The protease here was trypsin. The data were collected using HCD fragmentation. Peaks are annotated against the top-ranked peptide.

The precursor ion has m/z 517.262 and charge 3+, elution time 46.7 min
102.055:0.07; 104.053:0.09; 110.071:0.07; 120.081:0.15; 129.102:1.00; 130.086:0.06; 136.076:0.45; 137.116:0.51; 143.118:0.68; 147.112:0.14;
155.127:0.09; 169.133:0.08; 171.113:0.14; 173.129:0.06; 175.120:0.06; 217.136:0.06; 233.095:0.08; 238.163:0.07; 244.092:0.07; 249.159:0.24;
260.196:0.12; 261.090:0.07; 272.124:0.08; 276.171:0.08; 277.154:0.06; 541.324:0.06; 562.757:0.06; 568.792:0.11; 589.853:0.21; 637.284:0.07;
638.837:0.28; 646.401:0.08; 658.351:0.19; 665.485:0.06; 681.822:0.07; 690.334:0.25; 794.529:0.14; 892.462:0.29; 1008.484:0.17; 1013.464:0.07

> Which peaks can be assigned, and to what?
{"147.112": "y1 +K", "260.196": "y2 +L", "646.401": "y5 +C[Carbamidomethyl]LL", "1008.484": "y8 +SC[Carbamidomethyl]N[Deamidated]", "568.792": "y9++ +K", "690.334": "y11++ +NE", "171.113": "b2 +AV", "129.102": "y1-H2O", "130.086": "y1-NH3", "681.822": "y11-NH3++", "637.284": "b11-NH3++", "143.118": "a2", "102.055": "Imm-E"}

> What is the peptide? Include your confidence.
AVNEKSC[Carbamidomethyl]N[Deamidated]C[Carbamidomethyl]LLLK
Certainty: confident

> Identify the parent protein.
Alpha-enolase (ENO1, P06733), residues 331 to 343.

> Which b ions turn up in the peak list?
b2.

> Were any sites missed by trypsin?
1, located after K5.

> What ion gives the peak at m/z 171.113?
m/z 171.113 represents b2, namely the first 2 residues (AV), charge 1+.